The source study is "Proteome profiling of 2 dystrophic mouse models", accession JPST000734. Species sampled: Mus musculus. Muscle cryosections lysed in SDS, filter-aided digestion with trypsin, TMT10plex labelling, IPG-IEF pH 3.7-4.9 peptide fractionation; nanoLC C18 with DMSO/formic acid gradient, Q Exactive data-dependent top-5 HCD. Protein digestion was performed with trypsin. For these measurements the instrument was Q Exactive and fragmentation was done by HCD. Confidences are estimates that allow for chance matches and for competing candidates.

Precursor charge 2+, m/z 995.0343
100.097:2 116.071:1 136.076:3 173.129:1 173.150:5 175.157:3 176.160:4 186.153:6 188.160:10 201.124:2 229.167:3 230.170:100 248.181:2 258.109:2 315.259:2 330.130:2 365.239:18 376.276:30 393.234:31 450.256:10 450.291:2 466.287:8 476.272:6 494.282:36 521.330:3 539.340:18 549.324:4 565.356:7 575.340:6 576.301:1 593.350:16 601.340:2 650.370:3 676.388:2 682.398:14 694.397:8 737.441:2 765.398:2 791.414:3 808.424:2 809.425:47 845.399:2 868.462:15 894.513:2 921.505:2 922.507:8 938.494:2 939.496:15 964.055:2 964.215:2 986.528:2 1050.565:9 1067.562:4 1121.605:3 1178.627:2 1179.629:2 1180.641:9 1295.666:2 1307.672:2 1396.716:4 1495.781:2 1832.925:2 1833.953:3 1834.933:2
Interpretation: (tmt)-YTVTDLQAGEE(me)YK(tmt)
Estimated confidence: good, 90%
Modifications: a TMT 6/10/11-plex tag on the N-terminus, methylation on E11 and a TMT 6/10/11-plex tag on K13
Molecular formula: C84[13C]8H143N17[15N]2O29
Calculated mass: 1988.0508 Da
Mass error: +1.6 ppm
Intensity explained: 85%
Organism: Mus musculus
Annotation: y1 +K(tmt) (376.276), y2 +Y (539.340), y3 +E(me) (682.398), y5 +GE (868.462), y6 +A (939.496), y7 +Q (1067.562), y8 +L (1180.641), y9 +D (1295.666), y10 +T (1396.716), y11 +V (1495.781), b1 +(tmt)-Y (393.234), b2 +T (494.282), b3 +V (593.350), b4 +T (694.397), b5 +D (809.425), b6 +L (922.507), b7 +Q (1050.565), b8 +A (1121.605), b9 +G (1178.627), b10 +E (1307.672), y2-H2O (521.330), b2-H2O (476.272), b3-H2O (575.340), b4-H2O (676.388), b5-H2O (791.414), a1 (365.239), a2 (466.287), a3 (565.356), a6 (894.513), precursor-NH3²⁺ (986.528), TV-CO internal (173.129), TV internal (201.124), AGE internal (258.109), GEE(me) internal (330.130), immonium Y (136.076), cleaved tag (230.170), b9 M+1 (1179.629)